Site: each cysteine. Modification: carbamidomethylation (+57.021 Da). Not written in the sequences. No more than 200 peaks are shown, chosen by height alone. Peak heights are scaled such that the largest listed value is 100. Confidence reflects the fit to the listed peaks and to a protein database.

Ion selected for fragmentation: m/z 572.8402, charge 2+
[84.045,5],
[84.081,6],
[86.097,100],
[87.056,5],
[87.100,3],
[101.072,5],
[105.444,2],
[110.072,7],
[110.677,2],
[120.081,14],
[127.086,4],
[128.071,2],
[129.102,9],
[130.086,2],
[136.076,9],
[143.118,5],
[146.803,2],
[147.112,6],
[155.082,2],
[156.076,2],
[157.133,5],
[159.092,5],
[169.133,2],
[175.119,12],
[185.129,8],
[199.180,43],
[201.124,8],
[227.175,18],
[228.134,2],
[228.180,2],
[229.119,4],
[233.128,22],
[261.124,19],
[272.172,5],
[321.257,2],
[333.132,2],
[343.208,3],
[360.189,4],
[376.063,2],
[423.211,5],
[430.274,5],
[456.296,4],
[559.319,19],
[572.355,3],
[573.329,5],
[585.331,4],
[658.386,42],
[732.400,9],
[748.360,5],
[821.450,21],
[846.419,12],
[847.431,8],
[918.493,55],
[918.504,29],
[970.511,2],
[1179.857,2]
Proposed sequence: LLPYVEAALR
Confidence: 99%
Mass error: +0.6 ppm; Bond coverage: 6 of 9; Source protein: Thiamine-phosphate synthase (thiE, Q9HX40); Residues: 20-29; Neutral mass: 1143.666 Da; Residues the ladder does not order: A7-L9
Fragment annotation:
immonium L/I 86.097
a2 199.180
y6 658.386
y8 918.504
internal-PY-CO 233.128
y7 821.450
internal-PY 261.124
y5 559.319
b2 227.175
y1 175.119
immonium Y 136.076
internal-AL 185.129
internal-VE-CO 201.124
y4 430.274
immonium E-H2O 84.045
internal-AL-CO 157.133
internal-PYV 360.189
internal-VE 229.119
immonium L/I M+1 87.100
b2 M+1 228.180

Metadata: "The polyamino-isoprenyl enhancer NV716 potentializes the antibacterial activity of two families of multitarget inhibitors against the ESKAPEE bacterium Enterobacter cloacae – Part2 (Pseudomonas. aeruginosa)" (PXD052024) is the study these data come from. Material from Pseudomonas aeruginosa BWHPSA046 was analysed. Proteins were proteolysed with trypsin. MS used: Q Exactive Plus. Charge deconvolution was applied to those fragments whose charge was readable.